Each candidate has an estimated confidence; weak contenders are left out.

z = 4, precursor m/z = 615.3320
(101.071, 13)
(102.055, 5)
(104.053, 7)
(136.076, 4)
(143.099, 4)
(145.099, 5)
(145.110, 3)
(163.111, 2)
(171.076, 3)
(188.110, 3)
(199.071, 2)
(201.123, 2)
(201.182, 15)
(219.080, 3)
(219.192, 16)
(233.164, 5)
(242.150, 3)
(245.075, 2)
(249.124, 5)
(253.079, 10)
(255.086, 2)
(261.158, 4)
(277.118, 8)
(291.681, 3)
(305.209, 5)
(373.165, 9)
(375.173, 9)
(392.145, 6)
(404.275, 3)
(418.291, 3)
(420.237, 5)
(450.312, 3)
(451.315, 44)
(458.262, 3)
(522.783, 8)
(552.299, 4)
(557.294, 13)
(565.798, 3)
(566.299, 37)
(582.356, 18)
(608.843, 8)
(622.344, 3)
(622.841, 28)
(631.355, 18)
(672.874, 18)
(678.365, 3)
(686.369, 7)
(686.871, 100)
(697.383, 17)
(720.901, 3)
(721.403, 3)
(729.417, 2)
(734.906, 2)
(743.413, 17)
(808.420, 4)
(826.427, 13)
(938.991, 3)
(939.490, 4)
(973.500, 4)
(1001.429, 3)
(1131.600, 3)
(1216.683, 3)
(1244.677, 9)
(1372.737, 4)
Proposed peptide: [iTRAQ8plex]-DRPIEESLQLFEDMK[iTRAQ8plex]
Estimated confidence: 99%
Share of listed intensity explained: 68%
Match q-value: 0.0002
Protein: glutamine--tRNA ligase (C7M84_002132, A0A3R7MCN6)
Location: 368-382
Organism: Penaeus vannamei
Precursor neutral mass: 2457.299 Da
Residues whose order the peaks leave open: R2-E5
Marked peaks: immonium Q = 101.071, immonium E = 102.055, immonium M = 104.053, int. SL = 201.123, int. LF-CO = 233.164, int. LQ = 242.150, int. ED = 245.075, int. FE-CO = 249.124, int. LF = 261.158, int. FE = 277.118, y2++ = 291.681, int. FED = 392.145, b1 = 420.237, y1 = 451.315, b5++ = 458.262, b6++ = 522.783, b7-H2O++ = 557.294, b7++ = 566.299, y2 = 582.356, b8++ = 622.841, b9++ = 686.871, y3 = 697.383, b10-NH3++ = 734.906, b10++ = 743.413, y4-H2O = 808.420, y4 = 826.427, y5 = 973.500, b7 = 1131.600, a8 = 1216.683, b8 = 1244.677, b9 = 1372.737

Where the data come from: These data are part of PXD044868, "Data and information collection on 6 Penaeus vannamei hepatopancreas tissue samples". Organism(s): Penaeus vannamei. Sample details: material: hepatopancreas; treatment: white spot syndrome virus infection; time: 12 h post infection. The peptides come from proteins digested with trypsin. For these measurements the instrument was Q Exactive HF.